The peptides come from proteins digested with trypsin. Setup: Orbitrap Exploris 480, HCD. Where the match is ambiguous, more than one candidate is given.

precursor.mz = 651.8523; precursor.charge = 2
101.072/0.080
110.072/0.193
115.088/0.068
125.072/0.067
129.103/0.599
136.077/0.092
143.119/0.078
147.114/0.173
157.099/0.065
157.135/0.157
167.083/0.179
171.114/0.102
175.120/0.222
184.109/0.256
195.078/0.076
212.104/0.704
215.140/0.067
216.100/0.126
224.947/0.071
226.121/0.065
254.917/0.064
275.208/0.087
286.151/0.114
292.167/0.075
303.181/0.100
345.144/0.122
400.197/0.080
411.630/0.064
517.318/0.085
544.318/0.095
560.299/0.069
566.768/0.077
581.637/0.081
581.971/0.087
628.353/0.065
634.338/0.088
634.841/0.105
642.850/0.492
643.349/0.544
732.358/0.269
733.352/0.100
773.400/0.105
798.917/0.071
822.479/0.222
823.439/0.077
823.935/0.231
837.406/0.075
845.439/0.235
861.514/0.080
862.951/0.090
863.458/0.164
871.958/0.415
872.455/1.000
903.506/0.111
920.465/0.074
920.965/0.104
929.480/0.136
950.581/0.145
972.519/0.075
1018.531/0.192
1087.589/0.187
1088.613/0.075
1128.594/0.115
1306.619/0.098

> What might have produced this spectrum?
QRDSWITIQR (confidence 0.95)

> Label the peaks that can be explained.
a1 101.072, y1 175.120, y2-NH3 286.151, y2 303.181, b3 400.197, y4 517.318, parent-H2O++ 642.850, parent-NH3++ 643.349, y7 903.506, y8 1018.531, b9 1128.594

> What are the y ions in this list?
y1, y2, y4, y7 and y8.